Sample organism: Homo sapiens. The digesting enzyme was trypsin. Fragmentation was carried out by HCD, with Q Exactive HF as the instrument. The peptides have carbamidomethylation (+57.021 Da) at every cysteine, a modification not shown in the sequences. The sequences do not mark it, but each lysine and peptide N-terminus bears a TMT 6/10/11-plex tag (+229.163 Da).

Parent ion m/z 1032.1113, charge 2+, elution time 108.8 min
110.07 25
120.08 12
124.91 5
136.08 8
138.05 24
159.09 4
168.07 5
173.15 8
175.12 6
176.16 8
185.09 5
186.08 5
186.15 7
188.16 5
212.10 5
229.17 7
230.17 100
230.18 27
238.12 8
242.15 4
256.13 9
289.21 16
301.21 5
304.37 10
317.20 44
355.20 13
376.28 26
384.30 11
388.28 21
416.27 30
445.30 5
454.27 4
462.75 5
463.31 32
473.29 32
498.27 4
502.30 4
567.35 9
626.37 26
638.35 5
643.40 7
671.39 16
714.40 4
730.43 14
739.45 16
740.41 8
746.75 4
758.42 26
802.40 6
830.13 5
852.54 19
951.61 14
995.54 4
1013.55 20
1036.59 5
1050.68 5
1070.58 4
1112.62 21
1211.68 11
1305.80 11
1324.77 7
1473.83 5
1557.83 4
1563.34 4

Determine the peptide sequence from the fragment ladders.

The precursor at m/z 1032.1113 with charge 2+ has a neutral mass of 2062.208 Da.

y ladder (C-terminus first), start = water + proton (19.018):
y1 376.28: +357.26 = K(+229.16)
y2 463.31: +87.03 = S
y3 626.37: +163.06 = Y
y4 739.45: +113.08 = L/I
y5 852.54: +113.09 = L/I
y6 951.61: +99.07 = V
y7 1050.68: +99.07 = V
y 1305.80: +255.12 = an open gap
End of the y ladder to MH+: 757.42 = an open gap

b ladder as read from the N-terminus, with a proton (1.007) as the base:
b1 317.20: +316.19 = S with the terminal +229.16
b2 416.27: +99.07 = V
b3 473.29: +57.02 = G
b5 671.39: +198.10 = perhaps P + T (order unknown)
b6 758.42: +87.03 = S
b 1013.55: +255.13 = an open gap
b 1112.62: +99.07 = V
b 1211.68: +99.06 = V
b 1324.77: +113.09 = L/I

These singly charged ions give only part of the sequence: SVG(198.10 Da)S(255.13 Da)VVLLYSK. L = Leu or Ile.

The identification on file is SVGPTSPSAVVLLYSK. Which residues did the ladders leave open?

- PT: calculated 198.100, observed 198.10
- PSA: calculated 255.122, observed 255.13
Whole peptide: calculated 2062.208 Da, measured 2062.208.

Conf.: 99%
Labelled peaks: 136.08: imm(Y) | 185.09: int. SP | 230.17: intact tag | 238.12: int. GPT-H2O | 256.13: int. GPT | 289.21: a1 | 317.20: b1 | 355.20: int. VGPT | 376.28: y1 | 388.28: a2 | 416.27: b2 | 445.30: a3 | 454.27: int. PSAVV | 463.31: y2 | 473.29: b3 | 567.35: int. PSAVVL | 626.37: y3 | 643.40: a5 | 671.39: b5 | 730.43: a6 | 739.45: y4 | 740.41: b6-H2O | 758.42: b6 | 852.54: y5 | 951.61: y6 | 995.54: b9-H2O | 1013.55: b9 | 1050.68: y7 | 1112.62: b10 | 1211.68: b11 | 1305.80: y10 | 1324.77: b12